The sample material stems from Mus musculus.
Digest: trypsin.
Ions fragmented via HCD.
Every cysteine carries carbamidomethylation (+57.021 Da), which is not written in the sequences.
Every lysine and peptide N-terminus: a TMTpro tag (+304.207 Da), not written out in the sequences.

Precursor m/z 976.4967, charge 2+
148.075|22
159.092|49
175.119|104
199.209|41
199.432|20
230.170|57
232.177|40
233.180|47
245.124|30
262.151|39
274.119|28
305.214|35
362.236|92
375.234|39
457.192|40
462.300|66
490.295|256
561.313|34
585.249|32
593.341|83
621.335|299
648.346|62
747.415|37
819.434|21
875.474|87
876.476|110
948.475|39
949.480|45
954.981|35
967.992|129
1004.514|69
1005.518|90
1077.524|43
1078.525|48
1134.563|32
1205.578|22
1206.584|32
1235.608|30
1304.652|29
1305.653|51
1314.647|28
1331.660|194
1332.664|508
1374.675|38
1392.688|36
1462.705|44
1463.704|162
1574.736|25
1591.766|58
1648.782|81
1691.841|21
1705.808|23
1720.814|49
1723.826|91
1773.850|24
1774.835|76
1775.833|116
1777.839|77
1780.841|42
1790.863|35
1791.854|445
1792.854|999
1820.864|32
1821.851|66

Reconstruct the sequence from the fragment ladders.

The neutral mass calculated from the precursor m/z 976.4967 and charge 2+ is 1950.979 Da.

y ladder from the C-terminus, baseline water + proton = 19.018:
y1 175.119: +156.101 = R
y2 262.151: +87.032 = S
y3 375.234: +113.083 = L/I
y4 561.313: +186.079 = W
y5 648.346: +87.033 = S
y6 747.415: +99.069 = V
y7 875.474: +128.059 = Q
y8 1004.514: +129.040 = E
y(n) 1331.660: +327.146 = a gap (residues unknown)
y(n) 1462.705: +131.045 = M
Spacing between the final y ion and MH+: 489.28 = a gap, perhaps A + N, or G + Q, after taking off the terminal +304.21

The b ions, taken from the N-terminus, build up from a proton (1.007):
b1 362.236: +361.229 = G with the terminal +304.21
b2 490.295: +128.059 = Q
b3 621.335: +131.040 = M
b5 819.434: +198.099 = a gap, perhaps P + T
b6 948.475: +129.041 = E
b7 1077.524: +129.049 = E
b8 1205.578: +128.054 = Q
b9 1304.652: +99.074 = V

Result: GQM(198.099 Da)EEQVSWLSR, incomplete where a mass is shown. L stands for leucine or isoleucine, which have the same mass.

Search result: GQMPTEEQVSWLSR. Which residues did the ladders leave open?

198.099: PT, 198.100 by calculation
Whole peptide: calculated 1950.979 Da, measured 1950.979.

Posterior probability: 99%
Explained peaks: 175.12 is y1 | 262.15 is y2 | 375.23 is y3 | 561.31 is y4 | 648.35 is y5 | 747.42 is y6 | 875.47 is y7 | 1004.51 is y8 | 1331.66 is y11 | 1462.71 is y12 | 362.24 is b1 | 490.30 is b2 | 621.34 is b3 | 819.43 is b5 | 948.48 is b6 | 1077.52 is b7 | 1205.58 is b8 | 1304.65 is b9 | 245.12 is y2-17 | 462.30 is a2 | 593.34 is a3 | 967.99 is parent-17^2+ | 457.19 is int PTEE | 585.25 is int PTEEQ | 159.09 is imm. W | 305.21 is intact tag | 949.48 is b6 isotope | 1078.53 is b7 isotope | 1206.58 is b8 isotope